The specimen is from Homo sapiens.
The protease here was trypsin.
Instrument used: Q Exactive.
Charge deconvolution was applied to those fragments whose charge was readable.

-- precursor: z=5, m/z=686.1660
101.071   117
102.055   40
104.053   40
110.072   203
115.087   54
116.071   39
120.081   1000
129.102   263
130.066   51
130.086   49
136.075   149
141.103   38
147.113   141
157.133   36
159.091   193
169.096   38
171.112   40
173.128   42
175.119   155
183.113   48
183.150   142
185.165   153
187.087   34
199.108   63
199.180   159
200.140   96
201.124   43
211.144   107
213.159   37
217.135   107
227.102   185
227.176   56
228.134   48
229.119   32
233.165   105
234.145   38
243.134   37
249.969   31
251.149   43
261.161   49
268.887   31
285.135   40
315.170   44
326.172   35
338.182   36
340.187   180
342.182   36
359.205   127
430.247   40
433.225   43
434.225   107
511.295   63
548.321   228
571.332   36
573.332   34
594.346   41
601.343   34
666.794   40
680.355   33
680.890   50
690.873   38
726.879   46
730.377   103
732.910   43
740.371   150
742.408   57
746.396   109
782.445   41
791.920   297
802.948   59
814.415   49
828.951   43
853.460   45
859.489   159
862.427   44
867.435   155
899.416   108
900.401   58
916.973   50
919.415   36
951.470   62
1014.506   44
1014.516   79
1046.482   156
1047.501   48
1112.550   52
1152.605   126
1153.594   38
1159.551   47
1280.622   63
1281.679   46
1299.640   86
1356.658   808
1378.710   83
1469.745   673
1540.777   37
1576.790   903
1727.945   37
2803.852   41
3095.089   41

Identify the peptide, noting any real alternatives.
- GKHFLLDPLMPELLVFPAQTDLHEHPLYR | 0.99

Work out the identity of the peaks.
101.071 = Imm-Q | 102.055 = Imm-E | 104.053 = Imm-M | 110.072 = Imm-H | 120.081 = Imm-F | 136.075 = Imm-Y | 169.096 = b2-NH3 | 175.119 = y1 | 326.172 = int(LDP) | 338.182 = y2 | 340.187 = int(PEL) | 342.182 = int(PLM) | 511.295 = b9++ | 548.321 = y4 | 740.371 = y12++ | 746.396 = b13++ | 802.948 = b14++ | 814.415 = y6 | 862.427 = y14++ | 951.470 = y7 | 1152.605 = b10 | 1280.622 = y10 | 1378.710 = b12 | 1576.790 = y13

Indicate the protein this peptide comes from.
28S rRNA (cytosine-C(5))-methyltransferase (NSUN5, Q96P11), residues 176 to 204.

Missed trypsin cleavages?
1 skipped, after K2.

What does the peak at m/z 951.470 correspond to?
m/z 951.470, ion y7, the last 7 residues (HEHPLYR), charge 1+.

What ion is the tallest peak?
The signal at m/z 120.081 is annotated Imm-F: the immonium ion of phenylalanine.